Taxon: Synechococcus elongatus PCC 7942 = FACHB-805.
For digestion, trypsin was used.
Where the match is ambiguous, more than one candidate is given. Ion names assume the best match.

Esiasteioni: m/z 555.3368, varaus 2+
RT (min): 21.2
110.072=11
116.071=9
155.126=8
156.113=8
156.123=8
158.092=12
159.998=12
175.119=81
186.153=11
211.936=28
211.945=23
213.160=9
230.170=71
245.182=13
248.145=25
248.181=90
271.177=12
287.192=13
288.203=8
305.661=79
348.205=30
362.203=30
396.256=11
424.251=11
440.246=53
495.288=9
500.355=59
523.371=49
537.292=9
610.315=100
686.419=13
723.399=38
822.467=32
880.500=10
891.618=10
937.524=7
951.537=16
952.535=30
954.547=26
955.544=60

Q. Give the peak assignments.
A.
- 175.119: y(1)+
- 288.203: y(2)+
- 500.355: y(4)+
- 686.419: y(6)+
- 287.192: b(1)+
- 424.251: b(2)+
- 495.288: b(3)+
- 610.315: b(4)+
- 305.661: b(4)++
- 723.399: b(5)+
- 362.203: b(5)++
- 822.467: b(6)+
- 158.092: y(1)-NH3+
- 271.177: y(2)-NH3+
- 396.256: a(2)+
- 213.160: int IV
- 110.072: immonium H
- 230.170: whole tag

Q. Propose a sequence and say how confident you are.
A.
* [+229.1629]-GHADIVIR (confident)

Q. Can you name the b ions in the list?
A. b1, b2, b3, b4, b5 and b6.